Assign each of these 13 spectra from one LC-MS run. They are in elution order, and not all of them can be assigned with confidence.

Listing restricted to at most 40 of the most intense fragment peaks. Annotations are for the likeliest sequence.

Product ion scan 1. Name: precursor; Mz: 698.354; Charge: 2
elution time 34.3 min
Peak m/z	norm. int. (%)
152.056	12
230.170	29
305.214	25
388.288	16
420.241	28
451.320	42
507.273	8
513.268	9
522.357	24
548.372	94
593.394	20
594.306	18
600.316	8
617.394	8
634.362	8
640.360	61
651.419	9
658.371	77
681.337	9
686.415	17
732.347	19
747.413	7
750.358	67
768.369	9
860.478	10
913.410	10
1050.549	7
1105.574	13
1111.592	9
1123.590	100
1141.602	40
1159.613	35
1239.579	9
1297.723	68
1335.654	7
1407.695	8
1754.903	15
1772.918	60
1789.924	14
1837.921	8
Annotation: 451.320: y1, 548.372: y2, 420.241: b1, 507.273: b2, 594.306: b3, 681.337: b4, 617.394: y3-H3PO4, 750.358: b5-H3PO4, 305.214: tag ion
Hits:
1. [TMTpro]-DSSSS[Phospho]PK[TMTpro], 0.99
Explained intensity: 29%; Cleavages seen: 6 of 6

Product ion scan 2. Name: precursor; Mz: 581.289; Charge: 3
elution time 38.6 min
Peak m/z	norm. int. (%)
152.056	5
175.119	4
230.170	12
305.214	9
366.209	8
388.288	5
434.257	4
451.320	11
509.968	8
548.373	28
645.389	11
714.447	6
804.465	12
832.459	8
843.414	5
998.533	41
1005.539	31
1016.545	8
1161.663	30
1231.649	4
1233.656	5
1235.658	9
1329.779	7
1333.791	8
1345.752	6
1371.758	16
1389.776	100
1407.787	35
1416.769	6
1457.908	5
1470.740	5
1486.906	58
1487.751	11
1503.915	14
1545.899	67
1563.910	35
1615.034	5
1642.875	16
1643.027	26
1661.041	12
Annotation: 451.320: y1, 548.373: y2, 714.447: y4-H3PO4, 366.209: b4-H3PO4^2, 832.459: b5-H3PO4, 305.214: tag ion
Hits:
1. [TMTpro]-S[Phospho]NSRTPS[Phospho]PK[TMTpro], 0.65
2. [TMTpro]-SNS[Phospho]RTPS[Phospho]PK[TMTpro], 0.20
3. other, 0.15
Too few site-determining ions to place the modification firmly.

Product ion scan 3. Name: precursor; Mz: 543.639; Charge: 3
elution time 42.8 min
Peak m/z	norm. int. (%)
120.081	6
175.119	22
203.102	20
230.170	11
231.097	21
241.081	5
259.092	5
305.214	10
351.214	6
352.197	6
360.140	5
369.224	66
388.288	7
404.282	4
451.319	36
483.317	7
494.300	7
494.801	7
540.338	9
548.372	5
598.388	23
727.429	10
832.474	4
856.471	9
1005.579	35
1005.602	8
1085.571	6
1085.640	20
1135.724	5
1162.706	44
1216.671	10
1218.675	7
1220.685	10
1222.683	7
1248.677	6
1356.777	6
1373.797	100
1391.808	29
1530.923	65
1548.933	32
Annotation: 175.119: y1, 369.224: y3, 404.282: b1, 483.317: b3^2, 540.338: b4^2, 351.214: y3-H2O, 352.197: y3-NH3, 1162.706: b5-H3PO4, 305.214: tag ion
Hits:
1. [TMTpro]-VK[TMTpro]ENT[Phospho]PPR, 0.99
Explained intensity: 25%; Cleavages seen: 5 of 7

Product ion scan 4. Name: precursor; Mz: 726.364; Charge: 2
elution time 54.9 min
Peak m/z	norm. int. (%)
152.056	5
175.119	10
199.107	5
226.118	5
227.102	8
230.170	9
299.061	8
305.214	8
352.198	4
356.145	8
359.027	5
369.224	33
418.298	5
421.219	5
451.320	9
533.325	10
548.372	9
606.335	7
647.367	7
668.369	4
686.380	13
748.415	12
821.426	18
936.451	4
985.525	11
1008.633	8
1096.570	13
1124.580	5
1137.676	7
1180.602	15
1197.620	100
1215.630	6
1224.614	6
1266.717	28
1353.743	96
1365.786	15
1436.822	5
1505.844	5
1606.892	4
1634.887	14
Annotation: 175.119: y1, 369.224: y3, 418.298: b1, 533.325: b2, 647.367: b3, 748.415: b4, 352.198: y3-NH3, 606.335: y6-H3PO4, 821.426: y8-H3PO4, 936.451: y9-H3PO4, 985.525: b7-H3PO4, 305.214: tag ion
Hits:
1. [TMTpro]-LDNTPAS[Phospho]PPR, 0.99
Explained intensity: 24%; Cleavages seen: 6 of 9

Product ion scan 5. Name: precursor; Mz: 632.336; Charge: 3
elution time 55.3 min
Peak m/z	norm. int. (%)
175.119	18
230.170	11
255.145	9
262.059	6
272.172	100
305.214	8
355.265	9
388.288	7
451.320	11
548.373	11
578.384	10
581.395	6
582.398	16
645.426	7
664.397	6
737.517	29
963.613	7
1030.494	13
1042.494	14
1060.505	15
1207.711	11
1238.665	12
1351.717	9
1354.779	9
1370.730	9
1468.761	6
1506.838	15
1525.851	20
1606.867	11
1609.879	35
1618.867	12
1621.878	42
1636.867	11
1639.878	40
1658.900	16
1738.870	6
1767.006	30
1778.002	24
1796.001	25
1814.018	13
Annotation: 175.119: y1, 272.172: y2, 737.517: b1, 963.613: b3, 255.145: y2-NH3, 1060.505: y10-H3PO4, 1525.851: b9-H3PO4, 305.214: tag ion
Hits:
1. [TMTpro]-K[TMTpro]PEASSFST[Phospho]PR, 0.65
2. [TMTpro]-K[TMTpro]PEAS[Phospho]SFSTPR, 0.10
3. [TMTpro]-K[TMTpro]PEASS[Phospho]FSTPR, 0.10
4. [TMTpro]-K[TMTpro]PEASSFS[Phospho]TPR, 0.05
Too few site-determining ions to place the modification firmly.

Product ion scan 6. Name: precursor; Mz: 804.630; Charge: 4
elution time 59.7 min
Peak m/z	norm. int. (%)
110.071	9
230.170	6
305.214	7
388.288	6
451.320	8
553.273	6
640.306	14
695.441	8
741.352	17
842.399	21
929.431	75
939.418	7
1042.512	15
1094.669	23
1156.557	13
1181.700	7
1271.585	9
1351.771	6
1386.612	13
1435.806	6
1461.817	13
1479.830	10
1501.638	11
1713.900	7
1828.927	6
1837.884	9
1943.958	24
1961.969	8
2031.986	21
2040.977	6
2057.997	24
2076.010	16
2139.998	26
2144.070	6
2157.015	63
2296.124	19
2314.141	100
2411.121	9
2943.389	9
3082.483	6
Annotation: 553.273: y5, 640.306: y6, 741.352: y7, 842.399: y8, 929.431: y9, 1042.512: y10, 1156.557: y11, 1271.585: y12, 1386.612: y13, 1501.638: y14, 1094.669: b4, 1181.700: b5, 1351.771: b7-H3PO4, 1479.830: b8-H3PO4, 1961.969: b12-H3PO4, 2076.010: b13-H3PO4, 2943.389: b22-H3PO4, 110.071: immonium H, 305.214: tag ion
Hits:
1. [TMTpro]-EIK[TMTpro]DSTS[Phospho]QHDDDNISTTSGFSSR, 0.60
2. [TMTpro]-EIK[TMTpro]DST[Phospho]SQHDDDNISTTSGFSSR, 0.35
Too few site-determining ions to place the modification firmly.

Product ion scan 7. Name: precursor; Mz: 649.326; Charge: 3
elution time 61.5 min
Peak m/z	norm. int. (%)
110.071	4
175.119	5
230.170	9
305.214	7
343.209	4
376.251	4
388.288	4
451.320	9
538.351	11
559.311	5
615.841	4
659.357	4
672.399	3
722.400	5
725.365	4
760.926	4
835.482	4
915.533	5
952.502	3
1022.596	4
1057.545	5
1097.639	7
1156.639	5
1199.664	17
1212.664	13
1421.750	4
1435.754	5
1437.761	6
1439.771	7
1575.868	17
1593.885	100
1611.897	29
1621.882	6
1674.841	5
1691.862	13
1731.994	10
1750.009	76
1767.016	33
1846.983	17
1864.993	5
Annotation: 451.320: y1, 538.351: y2, 376.251: b1, 722.400: y4-H3PO4, 835.482: y5-H3PO4, 559.311: b3-H3PO4, 672.399: b4-H3PO4, 915.533: b6-H3PO4, 305.214: tag ion
Hits:
1. [TMTpro]-ANS[Phospho]ISRLS[Phospho]DSK[TMTpro], 0.70
2. [TMTpro]-ANS[Phospho]ISRLSDS[Phospho]K[TMTpro], 0.15
3. [TMTpro]-ANSIS[Phospho]RLS[Phospho]DSK[TMTpro], 0.05
Too few site-determining ions to place the modification firmly.

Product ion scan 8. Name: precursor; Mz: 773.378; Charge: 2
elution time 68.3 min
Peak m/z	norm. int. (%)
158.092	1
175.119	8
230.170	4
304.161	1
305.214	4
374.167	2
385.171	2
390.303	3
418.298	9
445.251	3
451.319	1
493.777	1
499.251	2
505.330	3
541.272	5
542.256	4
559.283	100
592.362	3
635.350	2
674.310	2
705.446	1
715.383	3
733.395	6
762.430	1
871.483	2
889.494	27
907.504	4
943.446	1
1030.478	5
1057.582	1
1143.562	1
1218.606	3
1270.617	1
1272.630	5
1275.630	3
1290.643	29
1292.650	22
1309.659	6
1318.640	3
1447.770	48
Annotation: 175.119: y1, 304.161: y2, 559.283: y5, 674.310: y6, 418.298: b1, 505.330: b2, 592.362: b3, 705.446: b4, 158.092: y1-NH3, 374.167: y3-NH3, 541.272: y5-H2O, 542.256: y5-NH3, 943.446: y9-H3PO4, 1030.478: y10-H3PO4, 889.494: b6-H3PO4, 1057.582: b8-H3PO4, 390.303: a1, 385.171: internal-PASE, 305.214: tag ion
Hits:
1. [TMTpro]-LSSLS[Phospho]DPASER, 0.99
Explained intensity: 55%; Cleavages seen: 8 of 10

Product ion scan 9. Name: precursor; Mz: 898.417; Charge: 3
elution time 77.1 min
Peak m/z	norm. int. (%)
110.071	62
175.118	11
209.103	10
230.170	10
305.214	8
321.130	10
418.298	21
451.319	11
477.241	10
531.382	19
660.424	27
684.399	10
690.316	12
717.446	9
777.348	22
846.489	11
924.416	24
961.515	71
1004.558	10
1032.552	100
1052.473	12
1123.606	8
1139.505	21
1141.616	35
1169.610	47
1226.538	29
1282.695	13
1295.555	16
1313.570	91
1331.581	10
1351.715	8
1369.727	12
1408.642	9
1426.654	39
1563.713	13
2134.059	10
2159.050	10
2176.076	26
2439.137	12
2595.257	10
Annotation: 175.118: y1, 477.241: y4, 418.298: b1, 531.382: b2, 660.424: b3, 717.446: b4, 846.489: b5, 961.515: b6, 1032.552: b7, 1169.610: b8, 1282.695: b9, 1369.727: b10, 690.316: y7-H3PO4, 777.348: y8-H3PO4, 924.416: y9-H3PO4, 1052.473: y10-H3PO4, 1139.505: y11-H3PO4, 1226.538: y12-H3PO4, 1313.570: y13-H3PO4, 1426.654: y14-H3PO4, 1563.713: y15-H3PO4, 1351.715: b10-H2O, 1004.558: a7, 1141.616: a8, 209.103: internal-AH, 110.071: immonium H, 305.214: tag ion
Hits:
1. [TMTpro]-LLEGEDAHLSSSQFSSGS[Phospho]QSSR, 0.55
2. [TMTpro]-LLEGEDAHLSSSQFSS[Phospho]GSQSSR, 0.30
Too few site-determining ions to place the modification firmly.

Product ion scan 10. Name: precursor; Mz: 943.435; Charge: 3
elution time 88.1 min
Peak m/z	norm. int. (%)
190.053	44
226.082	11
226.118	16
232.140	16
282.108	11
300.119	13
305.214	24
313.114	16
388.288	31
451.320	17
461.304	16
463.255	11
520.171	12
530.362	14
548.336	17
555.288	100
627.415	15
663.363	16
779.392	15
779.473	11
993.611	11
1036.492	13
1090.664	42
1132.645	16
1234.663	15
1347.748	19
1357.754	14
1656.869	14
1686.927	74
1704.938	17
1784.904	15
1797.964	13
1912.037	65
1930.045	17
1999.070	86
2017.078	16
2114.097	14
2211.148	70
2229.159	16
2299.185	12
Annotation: 232.140: y2, 555.288: y5, 1784.904: y17, 190.053: b1, 520.171: b4, 1234.663: y13-H3PO4, 1347.748: y14-H3PO4, 1686.927: y17-H3PO4, 1912.037: y19-H3PO4, 1999.070: y20-H3PO4, 2114.097: y21-H3PO4, 2211.148: y22-H3PO4, 226.118: internal-PQ, 282.108: internal-SPD-H2O, 300.119: internal-SPD
Hits:
1. [Acetyl]-M[Oxidation]ENSPDSPQPLELGVAAGRVS[Phospho]PPEGR, 0.90
Explained intensity: 58%; Cleavages seen: 5 of 25

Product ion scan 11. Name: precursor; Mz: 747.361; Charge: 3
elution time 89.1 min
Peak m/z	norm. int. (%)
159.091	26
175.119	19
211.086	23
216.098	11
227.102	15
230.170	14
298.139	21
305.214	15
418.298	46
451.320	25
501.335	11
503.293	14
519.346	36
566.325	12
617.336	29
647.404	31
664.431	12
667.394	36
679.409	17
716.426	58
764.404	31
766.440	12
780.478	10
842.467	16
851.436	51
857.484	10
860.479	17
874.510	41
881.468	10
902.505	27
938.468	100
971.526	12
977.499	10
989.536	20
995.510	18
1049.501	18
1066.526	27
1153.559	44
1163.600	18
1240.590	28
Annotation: 175.119: y1, 503.293: y4, 617.336: y5, 764.404: y6, 851.436: y7, 938.468: y8, 1066.526: y9, 1153.559: y10, 1240.590: y11, 418.298: b1, 519.346: b2, 647.404: b3, 1049.501: y9-NH3, 501.335: b2-H2O, 716.426: b4-H3PO4, 902.505: b5-H3PO4, 989.536: b6-H3PO4, 216.098: internal-SQ, 159.091: immonium W, 305.214: tag ion
Hits:
1. [TMTpro]-LTQS[Phospho]WSSQSSFNSLQR, 0.98
Explained intensity: 65%; Cleavages seen: 12 of 15

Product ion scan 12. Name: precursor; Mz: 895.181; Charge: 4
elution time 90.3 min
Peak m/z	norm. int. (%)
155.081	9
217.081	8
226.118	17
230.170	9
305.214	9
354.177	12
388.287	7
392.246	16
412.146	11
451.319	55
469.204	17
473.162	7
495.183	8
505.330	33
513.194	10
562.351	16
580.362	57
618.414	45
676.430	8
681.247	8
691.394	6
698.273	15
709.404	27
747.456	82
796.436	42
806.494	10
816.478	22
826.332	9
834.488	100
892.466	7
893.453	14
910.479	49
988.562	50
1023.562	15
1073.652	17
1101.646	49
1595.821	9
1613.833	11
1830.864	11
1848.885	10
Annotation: 451.319: y1, 580.362: y2, 709.404: y3, 796.436: y4, 910.479: y5, 1023.562: y6, 1848.885: y13, 392.246: b1, 505.330: b2, 618.414: b3, 747.456: b4, 834.488: b5, 988.562: b7, 1101.646: b8, 562.351: y2-H2O, 691.394: y3-H2O, 892.466: y5-H2O, 893.453: y5-NH3, 1830.864: y13-H2O, 816.478: b5-H2O, 806.494: a5, 1073.652: a8, 155.081: internal-PG, 217.081: internal-ES, 226.118: internal-PQ, 354.177: internal-PQQ, 469.204: internal-PQQD, 473.162: internal-QDND, 698.273: internal-PQQDND, 305.214: tag ion
Hits:
1. [TMTpro]-SLLESPGLTSGSDT[Phospho]PQQDNDQLNSEEK[TMTpro], 0.40
2. [TMTpro]-SLLESPGLTS[Phospho]GSDTPQQDNDQLNSEEK[TMTpro], 0.25
3. [TMTpro]-SLLESPGLTSGS[Phospho]DTPQQDNDQLNSEEK[TMTpro], 0.25
4. [TMTpro]-SLLESPGLT[Phospho]SGSDTPQQDNDQLNSEEK[TMTpro], 0.05
Too few site-determining ions to place the modification firmly.

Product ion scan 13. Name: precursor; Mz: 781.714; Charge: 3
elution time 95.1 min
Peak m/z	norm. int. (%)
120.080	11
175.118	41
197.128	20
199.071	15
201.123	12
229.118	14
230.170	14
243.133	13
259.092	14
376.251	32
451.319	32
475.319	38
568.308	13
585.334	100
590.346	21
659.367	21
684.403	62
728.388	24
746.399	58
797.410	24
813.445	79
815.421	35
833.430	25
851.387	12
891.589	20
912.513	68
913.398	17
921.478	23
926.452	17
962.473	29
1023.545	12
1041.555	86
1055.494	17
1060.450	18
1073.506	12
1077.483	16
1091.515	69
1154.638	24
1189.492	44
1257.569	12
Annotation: 175.118: y1, 585.334: y5, 684.403: y6, 813.445: y7, 912.513: y8, 1041.555: y9, 1154.638: y10, 376.251: b1, 475.319: b2, 590.346: b3, 1060.450: b7, 1189.492: b8, 568.308: y5-NH3, 1023.545: y9-H2O, 659.367: b4-H3PO4, 746.399: b5-H3PO4, 833.430: b6-H3PO4, 913.398: b6-H2O, 962.473: b7-H3PO4, 1091.515: b8-H3PO4, 197.128: internal-VP, 201.123: internal-EV-CO, 229.118: internal-EV, 243.133: internal-EI, 259.092: internal-EE
Hits:
1. [TMTpro]-AVDS[Phospho]SSEEIEVEVPVVDR, 0.85
2. [TMTpro]-AVDSS[Phospho]SEEIEVEVPVVDR, 0.10
Too few site-determining ions to place the modification firmly.
Explained intensity: 77%; Cleavages seen: 11 of 17

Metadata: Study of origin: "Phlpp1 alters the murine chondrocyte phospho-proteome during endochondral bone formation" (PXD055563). The sample was sourced from Mus musculus. Recorded for this sample: material: chondrocytes; extract: phosphopeptide enriched (Fe-NTA); fraction: 03. Digestion of the proteins employed trypsin. For these measurements the instrument was Orbitrap Fusion Lumos.